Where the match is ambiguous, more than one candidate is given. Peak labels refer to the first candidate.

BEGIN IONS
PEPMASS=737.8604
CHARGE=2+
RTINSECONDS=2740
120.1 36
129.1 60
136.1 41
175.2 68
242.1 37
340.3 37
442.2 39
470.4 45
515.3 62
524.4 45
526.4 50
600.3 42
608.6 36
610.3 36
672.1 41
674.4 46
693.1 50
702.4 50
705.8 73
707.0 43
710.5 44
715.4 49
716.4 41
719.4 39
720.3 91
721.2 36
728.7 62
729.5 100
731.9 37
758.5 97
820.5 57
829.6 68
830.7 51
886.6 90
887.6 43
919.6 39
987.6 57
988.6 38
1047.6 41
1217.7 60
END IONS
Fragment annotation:
y1 +R	175.2
y5	515.3
y8 +GAD	758.5
y9 +A	829.6
y10 +G	886.6
y11 +T	987.6
y13 +DD	1217.7
b5-H2O	470.4
precursor-H2O(2+)	728.7
y10 isotope	887.6
y11 isotope	988.6
ID: SGIDDTGAGADAGVLR
Confidence: 0.90
PTMs: none; Precursor error: +0.2 ppm; Backbone bonds with an ion: 7 of 15; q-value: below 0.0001

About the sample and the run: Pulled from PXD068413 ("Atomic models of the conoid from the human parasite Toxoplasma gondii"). The sample analysed here came from Toxoplasma gondii. Protein digestion was performed with trypsin. MS/MS acquired on Orbitrap Eclipse. MS2 resolution: low (0.5 m/z tolerance).